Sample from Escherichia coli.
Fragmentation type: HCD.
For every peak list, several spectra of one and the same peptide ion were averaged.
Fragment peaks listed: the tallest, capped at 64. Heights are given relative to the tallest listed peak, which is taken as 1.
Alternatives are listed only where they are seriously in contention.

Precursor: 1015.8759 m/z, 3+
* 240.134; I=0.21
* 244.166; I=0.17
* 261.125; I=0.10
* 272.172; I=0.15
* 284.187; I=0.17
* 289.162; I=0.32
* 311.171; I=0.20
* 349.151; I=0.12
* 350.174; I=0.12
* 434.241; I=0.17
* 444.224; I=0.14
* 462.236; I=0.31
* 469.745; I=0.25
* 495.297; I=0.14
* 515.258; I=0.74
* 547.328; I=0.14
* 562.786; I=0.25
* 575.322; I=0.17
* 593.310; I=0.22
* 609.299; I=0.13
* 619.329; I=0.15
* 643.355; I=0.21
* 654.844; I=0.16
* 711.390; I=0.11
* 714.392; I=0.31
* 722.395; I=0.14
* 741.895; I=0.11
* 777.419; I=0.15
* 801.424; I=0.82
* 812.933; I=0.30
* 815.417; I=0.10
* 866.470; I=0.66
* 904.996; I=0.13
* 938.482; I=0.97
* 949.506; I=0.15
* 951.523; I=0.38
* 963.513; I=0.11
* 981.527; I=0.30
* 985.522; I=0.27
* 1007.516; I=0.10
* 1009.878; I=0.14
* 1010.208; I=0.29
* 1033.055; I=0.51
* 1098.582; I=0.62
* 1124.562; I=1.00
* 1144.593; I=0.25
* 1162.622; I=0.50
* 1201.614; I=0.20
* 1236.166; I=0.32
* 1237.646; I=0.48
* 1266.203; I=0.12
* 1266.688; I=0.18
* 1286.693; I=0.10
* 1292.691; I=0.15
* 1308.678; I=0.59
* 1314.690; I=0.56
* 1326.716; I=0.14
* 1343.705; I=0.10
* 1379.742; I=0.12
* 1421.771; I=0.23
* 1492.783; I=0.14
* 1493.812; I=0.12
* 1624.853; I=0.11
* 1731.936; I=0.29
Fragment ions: y2 +NR = 289.162; y4 +PE = 515.258; y5 +K = 643.355; y6 +A = 714.392; y7 +S = 801.424; y8 +H = 938.482; y8^2 = 469.745; y9 +W = 1124.562; y9^2 = 562.786; y10 +I = 1237.646; y10^2 = 619.329; y11 +A = 1308.678; y11^2 = 654.844; y12 +I = 1421.771; y12^2 = 711.390; y16 = 1731.936; y16^2 = 866.470; y18^2 +GL = 951.523; y19^2 +Y = 1033.055; y20^2 +M = 1098.582; y21^2 +K = 1162.622; y22^2 +F = 1236.166; y23^2 +L = 1292.691; b5 = 462.236; b6 +L = 575.322; b7 +F = 722.395; b9 +KM = 981.527; b10 +Y = 1144.593; b11 +G = 1201.614; b12 +L = 1314.690; b14^2 +PA = 741.895; b15^2 +A = 777.419; b16 +A = 1624.853; b16^2 = 812.933; b18^2 +IA = 904.996; b3-H2O = 240.134; b5-H2O = 444.224; b9-H2O = 963.513; a5 = 434.241; a6 = 547.328; a12 = 1286.693; prec-H2O^3 = 1009.878; prec-NH3^3 = 1010.208; PAAA internal = 311.171; SGGF internal = 349.151; PAAAIA internal = 495.297
Peptide call: LSGGFLFKMYGLPAAAIAIWHSAKPENR
Estimated confidence: 99%
Also possible: none close
Organism: Escherichia coli